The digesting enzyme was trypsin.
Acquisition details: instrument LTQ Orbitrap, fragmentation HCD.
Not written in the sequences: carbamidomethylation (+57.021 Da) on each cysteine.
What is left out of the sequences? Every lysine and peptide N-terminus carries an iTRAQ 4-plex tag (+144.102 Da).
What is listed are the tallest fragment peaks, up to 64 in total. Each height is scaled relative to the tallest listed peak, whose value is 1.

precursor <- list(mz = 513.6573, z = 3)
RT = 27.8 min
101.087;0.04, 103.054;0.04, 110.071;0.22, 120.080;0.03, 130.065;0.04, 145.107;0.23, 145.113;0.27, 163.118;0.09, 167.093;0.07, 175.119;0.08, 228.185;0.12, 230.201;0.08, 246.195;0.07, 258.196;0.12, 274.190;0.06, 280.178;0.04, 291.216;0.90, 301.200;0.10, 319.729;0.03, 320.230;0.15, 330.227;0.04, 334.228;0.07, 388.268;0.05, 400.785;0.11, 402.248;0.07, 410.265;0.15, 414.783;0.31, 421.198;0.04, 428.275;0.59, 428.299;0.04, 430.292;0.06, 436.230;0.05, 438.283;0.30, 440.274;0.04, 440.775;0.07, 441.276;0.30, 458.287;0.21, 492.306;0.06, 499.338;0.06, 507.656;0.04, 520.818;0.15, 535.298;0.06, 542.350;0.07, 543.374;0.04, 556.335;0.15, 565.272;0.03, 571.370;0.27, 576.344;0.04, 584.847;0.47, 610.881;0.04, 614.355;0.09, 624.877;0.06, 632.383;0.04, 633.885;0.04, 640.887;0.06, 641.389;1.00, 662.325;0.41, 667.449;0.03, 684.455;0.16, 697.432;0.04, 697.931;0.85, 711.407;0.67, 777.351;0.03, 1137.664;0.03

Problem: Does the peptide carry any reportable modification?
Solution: No, none.

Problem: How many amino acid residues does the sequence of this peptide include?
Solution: The peptide has 10 residues.

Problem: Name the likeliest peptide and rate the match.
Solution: IIGAGKPWHK
ID confidence: secure

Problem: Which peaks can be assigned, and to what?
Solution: 291.216 = y1, 428.275 = y2, 614.355 = y3, 711.407 = y4, 492.306 = y5++, 520.818 = y6++, 556.335 = y7++, 584.847 = y8++, 641.389 = y9++, 258.196 = b1, 428.299 = b3, 499.338 = b4, 414.783 = b6++, 624.877 = b9++, 274.190 = y1-NH3, 410.265 = y2-H2O, 230.201 = a1, 507.656 = precursor-H2O+++, 330.227 = int(GK), 421.198 = int(PWH), 458.287 = int(GAGK), 110.071 = imm H

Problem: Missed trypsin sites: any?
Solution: There are none.

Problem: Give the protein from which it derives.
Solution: Cysteine and glycine-rich protein 2 (CSRP2, Q16527), residues 132 to 141.

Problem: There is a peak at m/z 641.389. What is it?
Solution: That peak, m/z 641.389, is y9++: the last 9 residues (IGAGKPWHK), charge 2+.